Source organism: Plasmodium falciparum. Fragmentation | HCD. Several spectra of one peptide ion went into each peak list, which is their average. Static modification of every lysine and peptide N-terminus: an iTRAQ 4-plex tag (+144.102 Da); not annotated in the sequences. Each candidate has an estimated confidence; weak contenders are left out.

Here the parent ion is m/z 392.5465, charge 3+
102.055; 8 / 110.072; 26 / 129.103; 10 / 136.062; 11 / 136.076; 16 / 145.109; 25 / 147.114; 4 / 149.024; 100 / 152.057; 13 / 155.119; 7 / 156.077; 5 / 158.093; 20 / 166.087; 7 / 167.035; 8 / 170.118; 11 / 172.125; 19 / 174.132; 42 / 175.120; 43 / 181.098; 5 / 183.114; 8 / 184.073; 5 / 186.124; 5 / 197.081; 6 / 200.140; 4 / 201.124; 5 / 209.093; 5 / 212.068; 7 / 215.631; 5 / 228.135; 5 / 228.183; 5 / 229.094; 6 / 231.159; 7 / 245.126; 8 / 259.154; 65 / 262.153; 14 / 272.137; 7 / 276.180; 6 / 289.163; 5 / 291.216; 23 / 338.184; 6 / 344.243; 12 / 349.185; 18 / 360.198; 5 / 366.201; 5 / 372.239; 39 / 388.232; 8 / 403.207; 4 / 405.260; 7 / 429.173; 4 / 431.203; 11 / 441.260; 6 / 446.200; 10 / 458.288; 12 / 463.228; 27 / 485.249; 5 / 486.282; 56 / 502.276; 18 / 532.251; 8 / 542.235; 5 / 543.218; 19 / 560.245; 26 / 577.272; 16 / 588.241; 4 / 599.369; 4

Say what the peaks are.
{"y1": 175.120, "y2": 262.153, "y3": 349.185, "y4": 463.228, "y5": 577.272, "b1": 259.154, "b2": 372.239, "b3": 486.282, "b4": 599.369, "y1-NH3": 158.093, "y2-NH3": 245.126, "y4-NH3": 446.200, "y5-NH3": 560.245, "a1": 231.159, "a2": 344.243, "a3": 458.288, "IN-CO internal": 200.140, "IN internal": 228.135, "NN internal": 229.094, "tag ion": 145.109}

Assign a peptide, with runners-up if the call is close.
NININNSSR, probability 99%

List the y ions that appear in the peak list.
y1, y2, y3, y4 and y5.

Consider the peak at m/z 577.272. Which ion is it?
The ion y5 gives the peak at m/z 577.272; it corresponds to the last 5 residues (NNSSR), charge 1+.

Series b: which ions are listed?
b1, b2, b3 and b4.